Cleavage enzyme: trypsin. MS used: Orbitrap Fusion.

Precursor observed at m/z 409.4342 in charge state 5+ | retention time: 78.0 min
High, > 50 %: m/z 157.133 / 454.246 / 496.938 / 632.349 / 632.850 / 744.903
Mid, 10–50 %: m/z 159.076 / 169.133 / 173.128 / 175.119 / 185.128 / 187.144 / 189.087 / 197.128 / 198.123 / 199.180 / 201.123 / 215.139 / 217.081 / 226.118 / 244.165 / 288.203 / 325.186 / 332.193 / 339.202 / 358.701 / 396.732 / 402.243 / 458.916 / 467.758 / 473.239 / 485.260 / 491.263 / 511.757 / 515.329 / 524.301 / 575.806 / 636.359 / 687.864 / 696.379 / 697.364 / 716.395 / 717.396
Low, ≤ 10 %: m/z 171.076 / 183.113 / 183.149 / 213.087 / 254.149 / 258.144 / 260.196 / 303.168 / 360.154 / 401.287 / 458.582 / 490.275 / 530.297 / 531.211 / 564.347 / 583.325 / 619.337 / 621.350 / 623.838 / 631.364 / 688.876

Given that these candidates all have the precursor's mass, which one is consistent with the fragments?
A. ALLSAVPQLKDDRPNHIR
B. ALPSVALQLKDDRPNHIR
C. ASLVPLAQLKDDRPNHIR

Answer: A (ALLSAVPQLKDDRPNHIR).

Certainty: confident, 99%
Ions assigned:
496.938 → y12³⁺
157.133 → a2
744.903 → y12²⁺
454.246 → y7²⁺
632.850 → y10²⁺ 13C
632.349 → y10²⁺
175.119 → y1
185.128 → b2
226.118 → int. PQ
696.379 → y11²⁺
396.732 → y6²⁺
159.076 → int. SA
575.806 → y9²⁺
511.757 → y8²⁺
687.864 → y11-NH3²⁺
173.128 → int. LS-CO
201.123 → int. LS
325.186 → int. VPQ
198.123 → int. PQ-CO
197.128 → int. VP
636.359 → y5
288.203 → y2
169.133 → int. VP-CO
339.202 → int. PQL
619.337 → y5-NH3
258.144 → int. SAV
183.113 → int. LS-H2O
303.168 → y7³⁺
623.838 → y10-NH3²⁺